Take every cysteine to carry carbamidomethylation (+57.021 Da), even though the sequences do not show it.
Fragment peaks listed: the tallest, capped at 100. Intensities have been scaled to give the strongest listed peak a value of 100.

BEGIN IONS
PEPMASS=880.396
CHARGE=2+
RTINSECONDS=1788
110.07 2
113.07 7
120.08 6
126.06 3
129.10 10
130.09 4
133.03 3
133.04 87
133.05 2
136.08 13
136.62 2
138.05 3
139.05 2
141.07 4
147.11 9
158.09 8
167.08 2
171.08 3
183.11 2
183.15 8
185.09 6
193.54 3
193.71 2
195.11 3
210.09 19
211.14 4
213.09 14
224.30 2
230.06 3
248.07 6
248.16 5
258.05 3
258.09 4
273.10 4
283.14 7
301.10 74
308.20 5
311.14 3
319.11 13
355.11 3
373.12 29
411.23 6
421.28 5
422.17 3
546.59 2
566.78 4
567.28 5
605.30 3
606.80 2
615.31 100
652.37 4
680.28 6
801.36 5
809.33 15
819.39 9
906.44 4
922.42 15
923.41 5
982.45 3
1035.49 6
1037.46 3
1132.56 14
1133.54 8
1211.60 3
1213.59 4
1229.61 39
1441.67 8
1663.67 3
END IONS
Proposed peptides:
* ASCPDPPIIEN[Ammonia-loss]GDYTK - 70%
Fragment assignments:
147.11	y1
248.16	y2
411.23	y3
680.28	y6
809.33	y7
922.42	y8
1035.49	y9
1132.56	y10
566.78	y10²⁺
1229.61	y11
615.31	y11²⁺
1441.67	y13
801.36	y14²⁺
319.11	b3
129.10	y1-H2O
130.09	y1-NH3
1211.60	y11-H2O
606.80	y11-NH3²⁺
141.07	b2-H2O
301.10	b3-H2O
183.15	int. PI-CO
185.09	int. PD-CO
195.11	int. PP
211.14	int. PI
213.09	int. PD
230.06	int. SC-H2O
248.07	int. SC
258.09	int. CP
308.20	int. PPI
373.12	int. CPD
421.28	int. PPII
133.04	imm. C(cam)
136.08	imm. Y
567.28	y10²⁺ iso1

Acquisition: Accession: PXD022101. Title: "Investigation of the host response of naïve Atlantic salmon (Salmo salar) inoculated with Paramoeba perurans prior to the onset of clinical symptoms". Sample from Salmo salar. The protease here was trypsin. Fragmentation by HCD; spectra measured on Q Exactive.